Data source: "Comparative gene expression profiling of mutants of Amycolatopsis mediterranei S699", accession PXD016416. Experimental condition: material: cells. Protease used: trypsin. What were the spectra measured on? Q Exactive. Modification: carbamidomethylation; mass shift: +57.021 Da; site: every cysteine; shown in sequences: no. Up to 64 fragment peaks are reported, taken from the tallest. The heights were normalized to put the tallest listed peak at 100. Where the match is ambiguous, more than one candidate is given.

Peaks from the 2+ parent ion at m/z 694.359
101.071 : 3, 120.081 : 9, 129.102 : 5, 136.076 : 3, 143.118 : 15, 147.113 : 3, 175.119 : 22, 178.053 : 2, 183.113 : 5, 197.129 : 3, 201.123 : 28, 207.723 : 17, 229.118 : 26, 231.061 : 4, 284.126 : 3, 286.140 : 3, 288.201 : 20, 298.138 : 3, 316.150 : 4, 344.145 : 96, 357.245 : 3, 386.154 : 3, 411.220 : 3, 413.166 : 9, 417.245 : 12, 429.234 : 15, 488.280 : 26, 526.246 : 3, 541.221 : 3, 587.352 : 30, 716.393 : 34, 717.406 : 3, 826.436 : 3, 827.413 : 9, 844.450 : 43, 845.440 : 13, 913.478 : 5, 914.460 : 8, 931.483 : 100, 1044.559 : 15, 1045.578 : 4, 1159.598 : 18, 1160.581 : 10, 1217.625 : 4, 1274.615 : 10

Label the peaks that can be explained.
175.119 y_1, 288.201 y_2, 417.245 y_3, 488.280 y_4, 587.352 y_5, 716.393 y_6, 844.450 y_7, 931.483 y_8, 1044.559 y_9, 1159.598 y_10, 1274.615 y_11, 229.118 b_2, 344.145 b_3, 826.436 y_7-H2O, 913.478 y_8-H2O, 914.460 y_8-NH3, 526.246 b_5-H2O, 201.123 a_2, 316.150 a_3, 231.061 int DD, 101.071 Q immonium

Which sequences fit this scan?
LDDLSQEVAELR
How sure: 0.99

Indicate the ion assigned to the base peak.
The identity of the m/z 931.483 peak is y_8: the last 8 residues (SQEVAELR), charge 1+.

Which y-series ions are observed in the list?
y1, y2, y3, y4, y5, y6, y7, y8, y9, y10 and y11.